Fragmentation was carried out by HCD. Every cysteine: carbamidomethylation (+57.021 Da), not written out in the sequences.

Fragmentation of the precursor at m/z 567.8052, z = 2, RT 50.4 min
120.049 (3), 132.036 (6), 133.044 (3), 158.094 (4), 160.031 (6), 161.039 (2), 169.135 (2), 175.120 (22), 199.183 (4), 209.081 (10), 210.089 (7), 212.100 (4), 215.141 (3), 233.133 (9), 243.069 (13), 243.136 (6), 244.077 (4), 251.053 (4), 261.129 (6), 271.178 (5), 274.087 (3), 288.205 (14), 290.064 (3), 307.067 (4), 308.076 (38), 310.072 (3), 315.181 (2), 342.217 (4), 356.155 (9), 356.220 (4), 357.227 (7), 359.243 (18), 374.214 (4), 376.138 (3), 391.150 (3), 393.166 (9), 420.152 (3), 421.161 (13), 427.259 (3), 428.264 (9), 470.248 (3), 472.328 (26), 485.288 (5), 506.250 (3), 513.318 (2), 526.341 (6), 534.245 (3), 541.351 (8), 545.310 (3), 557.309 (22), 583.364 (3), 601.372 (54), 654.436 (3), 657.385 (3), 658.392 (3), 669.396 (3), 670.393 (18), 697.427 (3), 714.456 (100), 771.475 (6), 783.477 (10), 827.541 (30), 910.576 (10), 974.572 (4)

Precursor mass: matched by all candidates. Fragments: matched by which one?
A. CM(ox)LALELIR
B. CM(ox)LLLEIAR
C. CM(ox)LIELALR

C, i.e. CM(ox)LIELALR. Ion matches (b and y): 7 for A, 9 for B and 11 for C.

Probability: 90%
Matched peaks: [(133.044, "a1"), (158.094, "y1-NH3"), (175.120, "y1"), (215.141, "internal-IE-CO"), (233.133, "internal-M(ox)L-CO"), (243.136, "internal-IE"), (244.077, "b2-CH4SO"), (261.129, "internal-M(ox)L"), (271.178, "y2-NH3"), (288.205, "y2"), (290.064, "b2-H2O"), (308.076, "b2"), (342.217, "y3-NH3"), (356.220, "internal-LIE"), (359.243, "y3"), (374.214, "internal-M(ox)LI"), (393.166, "a3"), (421.161, "b3"), (427.259, "internal-IELA"), (470.248, "b4-CH4SO"), (472.328, "y4"), (506.250, "a4"), (534.245, "b4"), (583.364, "y5-H2O"), (601.372, "y5"), (697.427, "y6-NH3"), (714.456, "y6"), (827.541, "y7"), (910.576, "y8-CH4SO"), (974.572, "y8")]